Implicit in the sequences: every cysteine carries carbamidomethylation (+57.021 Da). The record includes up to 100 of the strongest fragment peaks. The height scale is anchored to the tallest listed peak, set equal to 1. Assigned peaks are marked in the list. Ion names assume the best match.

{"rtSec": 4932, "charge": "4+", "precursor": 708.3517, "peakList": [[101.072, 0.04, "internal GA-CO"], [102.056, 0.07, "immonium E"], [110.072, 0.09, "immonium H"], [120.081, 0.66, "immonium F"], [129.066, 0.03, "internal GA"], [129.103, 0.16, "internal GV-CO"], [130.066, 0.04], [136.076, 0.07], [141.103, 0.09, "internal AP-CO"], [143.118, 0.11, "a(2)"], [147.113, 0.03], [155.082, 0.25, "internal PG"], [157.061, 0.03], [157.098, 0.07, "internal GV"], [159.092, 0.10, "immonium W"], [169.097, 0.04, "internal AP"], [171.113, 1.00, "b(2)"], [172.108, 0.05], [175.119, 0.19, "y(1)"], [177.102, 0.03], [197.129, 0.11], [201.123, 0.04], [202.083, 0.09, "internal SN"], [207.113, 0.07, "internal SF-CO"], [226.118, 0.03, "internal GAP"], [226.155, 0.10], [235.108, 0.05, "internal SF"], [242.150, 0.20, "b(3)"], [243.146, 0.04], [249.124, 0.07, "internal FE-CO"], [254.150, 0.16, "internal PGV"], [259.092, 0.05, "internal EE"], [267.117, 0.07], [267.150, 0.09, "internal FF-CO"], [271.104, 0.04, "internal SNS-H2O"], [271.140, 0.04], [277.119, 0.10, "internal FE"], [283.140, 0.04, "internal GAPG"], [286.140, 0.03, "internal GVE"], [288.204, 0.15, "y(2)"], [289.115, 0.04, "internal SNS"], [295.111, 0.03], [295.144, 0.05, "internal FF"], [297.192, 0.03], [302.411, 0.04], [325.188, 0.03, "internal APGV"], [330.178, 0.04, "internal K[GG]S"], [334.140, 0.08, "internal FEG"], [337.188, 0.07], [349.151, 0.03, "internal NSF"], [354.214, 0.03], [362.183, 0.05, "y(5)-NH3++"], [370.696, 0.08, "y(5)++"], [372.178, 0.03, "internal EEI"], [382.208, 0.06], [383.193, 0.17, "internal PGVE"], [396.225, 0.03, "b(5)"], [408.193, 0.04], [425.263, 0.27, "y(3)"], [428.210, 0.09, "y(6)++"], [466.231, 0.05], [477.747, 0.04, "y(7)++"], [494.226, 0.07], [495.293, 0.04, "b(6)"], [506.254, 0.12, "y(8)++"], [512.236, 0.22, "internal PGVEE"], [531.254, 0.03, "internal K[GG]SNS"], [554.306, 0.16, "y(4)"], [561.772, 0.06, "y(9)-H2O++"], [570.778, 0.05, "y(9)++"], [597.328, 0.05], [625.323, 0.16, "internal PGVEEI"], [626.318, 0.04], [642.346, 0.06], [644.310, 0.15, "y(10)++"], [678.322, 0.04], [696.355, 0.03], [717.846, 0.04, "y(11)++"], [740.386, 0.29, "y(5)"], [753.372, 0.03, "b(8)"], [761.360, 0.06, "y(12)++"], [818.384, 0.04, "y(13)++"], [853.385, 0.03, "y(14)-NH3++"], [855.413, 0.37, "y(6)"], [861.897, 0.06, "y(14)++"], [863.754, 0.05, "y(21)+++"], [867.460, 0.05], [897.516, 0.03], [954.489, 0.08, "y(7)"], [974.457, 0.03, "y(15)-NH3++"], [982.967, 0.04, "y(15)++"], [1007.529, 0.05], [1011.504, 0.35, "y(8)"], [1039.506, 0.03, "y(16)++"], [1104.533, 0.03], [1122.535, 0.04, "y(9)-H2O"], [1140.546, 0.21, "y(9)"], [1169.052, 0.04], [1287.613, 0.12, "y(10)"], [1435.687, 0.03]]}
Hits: {"IGAPGVEEIK[GG]SNSFFEGVDWEHIR": "99%"}
Modified residues: a diglycine remnant of ubiquitin on K10 | Calculated monoisotopic mass: 2829.3722 Da | Precursor error: +1.9 ppm | Matched intensity: 84% | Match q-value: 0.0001 | Protein match: Serine/threonine-protein kinase 38 (STK38, Q15208) | Location: 368-391 | Species: Homo sapiens | Measured neutral mass: 2829.378 Da | Residues whose order the peaks leave open: I1-G2, P4-G5

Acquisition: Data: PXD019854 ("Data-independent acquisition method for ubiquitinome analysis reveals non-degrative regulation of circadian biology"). This one is from Homo sapiens. The sample: strain: U2OS; material: cells; treatment: MG132 (proteasome inhibitor); dose: 10 µM; time: 4 h; medium: DMEM with 10% fetal bovine serum; extract: diGly (K-ε-GG) antibody enrichment; fraction: pool P1. Protease used: trypsin. Instrument: Q Exactive (fragmentation by HCD).